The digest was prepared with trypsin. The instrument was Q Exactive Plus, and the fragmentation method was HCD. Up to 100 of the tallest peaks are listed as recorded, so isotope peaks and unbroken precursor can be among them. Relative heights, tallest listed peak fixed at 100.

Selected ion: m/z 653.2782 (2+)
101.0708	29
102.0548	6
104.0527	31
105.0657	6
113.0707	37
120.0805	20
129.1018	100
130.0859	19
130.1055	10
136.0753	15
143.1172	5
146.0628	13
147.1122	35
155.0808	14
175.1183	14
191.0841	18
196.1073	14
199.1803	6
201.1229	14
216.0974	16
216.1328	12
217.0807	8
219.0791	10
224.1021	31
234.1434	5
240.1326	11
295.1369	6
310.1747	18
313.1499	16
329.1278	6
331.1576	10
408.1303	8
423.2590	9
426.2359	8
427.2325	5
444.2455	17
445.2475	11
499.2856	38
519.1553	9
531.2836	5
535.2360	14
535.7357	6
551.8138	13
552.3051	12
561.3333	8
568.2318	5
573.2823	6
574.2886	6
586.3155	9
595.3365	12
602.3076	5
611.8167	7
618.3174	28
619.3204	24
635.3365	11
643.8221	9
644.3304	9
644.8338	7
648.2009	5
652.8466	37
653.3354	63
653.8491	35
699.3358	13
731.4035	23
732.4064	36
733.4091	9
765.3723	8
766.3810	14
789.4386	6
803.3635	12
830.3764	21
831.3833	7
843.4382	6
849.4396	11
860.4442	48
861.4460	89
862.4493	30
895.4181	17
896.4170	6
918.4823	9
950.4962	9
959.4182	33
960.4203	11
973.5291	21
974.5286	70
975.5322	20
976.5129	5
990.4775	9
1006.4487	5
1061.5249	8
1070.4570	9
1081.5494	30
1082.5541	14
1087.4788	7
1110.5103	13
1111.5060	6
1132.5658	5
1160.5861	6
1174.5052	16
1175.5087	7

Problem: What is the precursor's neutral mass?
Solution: 1304.542 Da, found by subtracting 1.00728 from the m/z and multiplying the difference by 2.

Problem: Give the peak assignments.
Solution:
147.1122: y1 +K
310.1747: y2 +Y
423.2590: y3 +L
552.3051: y4 +E
699.3358: y5 +M[+15.9949]
830.3764: y6 +M
959.4182: y7 +E
1087.4788: y8 +Q
1174.5052: y9 +S
219.0791: b2 +MS
129.1018: y1-H2O
130.0859: y1-NH3
635.3365: y5-CH4SO
766.3810: y6-CH4SO
895.4181: y7-CH4SO
1070.4570: y8-NH3
535.2360: y8-H2O++
1110.5103: y9-CH4SO
329.1278: b3-H2O
191.0841: a2
101.0708: immonium Q
102.0548: immonium E
104.0527: immonium M
136.0753: immonium Y
130.1055: y1-H2O isotope
535.7357: y8-H2O++ isotope
831.3833: y6 isotope
896.4170: y7-CH4SO isotope
960.4203: y7 isotope
1111.5060: y9-CH4SO isotope
1175.5087: y9 isotope

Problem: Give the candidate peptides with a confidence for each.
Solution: MSQEMM[+15.9949]ELYK 95%

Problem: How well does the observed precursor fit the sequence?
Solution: Expected m/z 653.2798; deviation -2.5 ppm.

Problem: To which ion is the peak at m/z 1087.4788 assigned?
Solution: m/z 1087.4788 is y8: the last 8 residues (QEMMELYK), charge 1+.

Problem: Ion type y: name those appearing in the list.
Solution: y1, y2, y3, y4, y5, y6, y7, y8 and y9.

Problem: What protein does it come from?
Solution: Membrane protein insertase YidC (yidC, Q9KVY4), residues 402 to 411.